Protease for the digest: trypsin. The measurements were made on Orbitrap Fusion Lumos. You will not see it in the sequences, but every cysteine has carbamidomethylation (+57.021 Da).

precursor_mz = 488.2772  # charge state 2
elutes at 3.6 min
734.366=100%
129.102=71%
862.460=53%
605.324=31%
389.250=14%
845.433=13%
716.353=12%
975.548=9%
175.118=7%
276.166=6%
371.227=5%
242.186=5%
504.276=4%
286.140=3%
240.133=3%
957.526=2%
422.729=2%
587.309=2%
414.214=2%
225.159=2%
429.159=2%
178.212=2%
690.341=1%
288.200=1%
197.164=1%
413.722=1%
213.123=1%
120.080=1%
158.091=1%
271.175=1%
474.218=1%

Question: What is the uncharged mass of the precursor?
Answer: From (m/z − 1.00728) × 2 we get 974.540 Da.

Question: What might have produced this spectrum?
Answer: IKETDTIR
Confidence: 0.99

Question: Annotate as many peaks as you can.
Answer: 158.091 (y1-17), 175.118 (y1), 225.159 (b2-17), 242.186 (b2), 271.175 (y2-17), 288.200 (y2), 371.227 (b3), 389.250 (y3), 422.729 (y7-18(2+)), 474.218 (internal KETD), 504.276 (y4), 605.324 (y5), 716.353 (y6-18), 734.366 (y6), 845.433 (y7-17), 862.460 (y7), 975.548 (p)

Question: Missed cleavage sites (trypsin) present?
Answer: 1, after K2.